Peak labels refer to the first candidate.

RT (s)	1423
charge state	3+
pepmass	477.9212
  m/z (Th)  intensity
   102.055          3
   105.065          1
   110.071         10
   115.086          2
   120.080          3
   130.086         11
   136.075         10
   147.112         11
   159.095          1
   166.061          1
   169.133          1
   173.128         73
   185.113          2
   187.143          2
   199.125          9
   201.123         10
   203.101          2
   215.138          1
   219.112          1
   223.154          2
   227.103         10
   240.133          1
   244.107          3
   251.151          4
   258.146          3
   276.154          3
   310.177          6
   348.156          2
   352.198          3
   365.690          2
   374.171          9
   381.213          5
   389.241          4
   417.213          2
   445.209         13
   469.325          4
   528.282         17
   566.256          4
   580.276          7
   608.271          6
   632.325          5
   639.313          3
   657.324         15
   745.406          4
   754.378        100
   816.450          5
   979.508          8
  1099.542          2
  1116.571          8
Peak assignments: 147.11 = y1; 276.15 = y2; 389.24 = y3; 632.33 = y5; 745.41 = y6; 816.45 = y7; 979.51 = y8; 1116.57 = y9; 203.10 = b2; 130.09 = y1-NH3; 258.15 = y2-H2O; 1099.54 = y9-NH3; 352.20 = TLH internal; 102.06 = imm(E); 110.07 = imm(H); 136.08 = imm(Y)
What it could be:
- TTLHYALNELEK	0.99
Molecular formula: C64H102N16O21; Calculated monoisotopic mass: 1430.7405 Da; Intensity explained: 22%; Neutral mass: 1430.742 Da
Likely also present: SIPEFAYK, 2+, precursor 477.75. Ions: 201.12 = b2; 310.18 = y2; 381.21 = y3; 528.28 = y4; 657.32 = y5; 754.38 = y6

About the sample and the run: The proteins were cleaved with trypsin.